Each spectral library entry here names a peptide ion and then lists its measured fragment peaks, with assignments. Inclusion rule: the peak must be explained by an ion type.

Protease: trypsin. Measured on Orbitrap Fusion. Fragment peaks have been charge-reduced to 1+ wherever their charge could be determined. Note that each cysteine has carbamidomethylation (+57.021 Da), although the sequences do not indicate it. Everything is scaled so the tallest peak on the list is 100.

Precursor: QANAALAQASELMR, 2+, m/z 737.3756
101.072[72] <a_1+>
172.108[22] <a_2+>
175.120[30] <y_1+>
182.093[18] <b_2-H2O+>
186.089[15] <internal AN>
200.103[54] <b_2+>
217.084[13] <internal SE>
257.124[20] <internal ANA>
296.136[18] <b_3-H2O+>
297.121[46] <b_3-NH3+>
314.149[16] <b_3+>
367.172[11] <b_4-H2O+>
368.157[89] <b_4-NH3+>
385.181[8] <b_4+>
438.210[16] <b_5-H2O+>
439.191[52] <b_5-NH3+>
548.289[11] <y_4+>
552.281[15] <b_6-NH3+>
706.352[22] <y_6+>
834.421[57] <y_7+>
905.454[100] <y_8+>
1018.524[97] <y_9+>
1089.568[69] <y_10+>
1160.604[20] <y_11+>
Conf.: almost certain, 99%